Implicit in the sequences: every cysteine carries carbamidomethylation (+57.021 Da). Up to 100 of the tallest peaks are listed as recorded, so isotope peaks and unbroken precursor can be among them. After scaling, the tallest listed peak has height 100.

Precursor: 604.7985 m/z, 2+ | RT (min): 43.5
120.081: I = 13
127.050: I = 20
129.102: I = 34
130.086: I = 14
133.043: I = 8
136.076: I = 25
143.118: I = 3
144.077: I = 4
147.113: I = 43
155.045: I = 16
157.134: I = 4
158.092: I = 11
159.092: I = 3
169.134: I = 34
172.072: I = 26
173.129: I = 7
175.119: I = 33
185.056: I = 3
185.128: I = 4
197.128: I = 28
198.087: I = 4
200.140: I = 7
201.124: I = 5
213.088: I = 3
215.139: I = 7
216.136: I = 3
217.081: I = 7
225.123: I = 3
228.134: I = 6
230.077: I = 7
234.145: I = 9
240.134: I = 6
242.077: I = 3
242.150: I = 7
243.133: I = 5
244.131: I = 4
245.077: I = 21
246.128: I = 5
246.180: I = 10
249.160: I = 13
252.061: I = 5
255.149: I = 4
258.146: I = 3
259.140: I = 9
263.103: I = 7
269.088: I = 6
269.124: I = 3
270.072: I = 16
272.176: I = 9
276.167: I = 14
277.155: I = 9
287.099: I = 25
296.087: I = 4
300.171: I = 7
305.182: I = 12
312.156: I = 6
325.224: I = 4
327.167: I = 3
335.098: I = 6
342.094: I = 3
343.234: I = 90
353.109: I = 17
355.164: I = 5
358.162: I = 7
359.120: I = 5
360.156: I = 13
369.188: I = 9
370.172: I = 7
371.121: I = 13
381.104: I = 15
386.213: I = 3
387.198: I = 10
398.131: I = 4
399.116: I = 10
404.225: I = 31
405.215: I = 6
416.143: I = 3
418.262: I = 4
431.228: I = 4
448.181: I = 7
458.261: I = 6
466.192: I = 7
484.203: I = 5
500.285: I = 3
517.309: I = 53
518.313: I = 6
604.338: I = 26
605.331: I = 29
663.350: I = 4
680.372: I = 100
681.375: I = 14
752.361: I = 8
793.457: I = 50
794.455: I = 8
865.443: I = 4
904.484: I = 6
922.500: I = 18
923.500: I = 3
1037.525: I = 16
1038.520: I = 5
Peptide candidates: {"GNDELYIQTR": "near certain"}
Formula: C51H81N15O19
Monoisotopic mass: 1207.5833 Da
Matched intensity: 50%
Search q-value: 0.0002
Source protein: Glutamyl-tRNA(Gln) amidotransferase subunit A (gatA, Q73Q68)
Position in protein: 345-354
Measured neutral mass: 1207.582 Da
Peak identities:
680.372: y5
517.309: y4
793.457: y6
175.119: y1
404.225: y3
172.072: b2
136.076: imm(Y)
287.099: b3
245.077: int(DE)
922.500: y7
1037.525: y8
155.045: b2-NH3
270.072: b3-NH3
681.375: y5 M+1
276.167: y2
249.160: int(LY-CO)
158.092: y1-NH3
399.116: b4-NH3
387.198: y3-NH3
277.155: int(LY)
259.140: y2-NH3
794.455: y6 M+1
217.081: int(DE-CO)
358.162: int(DEL)
215.139: int(EL-CO)
242.150: int(IQ)
230.077: int(ND)
269.088: b3-H2O
405.215: int(YIQ)
904.484: y7-H2O
518.313: y4 M+1
243.133: int(EL)
359.120: int(NDE)
1038.520: y8 M+1
144.077: a2
398.131: b4-H2O
663.350: y5-NH3
416.143: b4
923.500: y7 M+1
500.285: y4-NH3
225.123: int(EL-H2O)
386.213: y3-H2O

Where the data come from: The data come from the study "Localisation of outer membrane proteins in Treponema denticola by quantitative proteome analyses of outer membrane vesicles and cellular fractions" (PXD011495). The sample originates from Treponema denticola ATCC 35405. Sample conditions: strain: ATCC 35405. Proteolysis was carried out with trypsin. The instrument in this experiment was Q Exactive.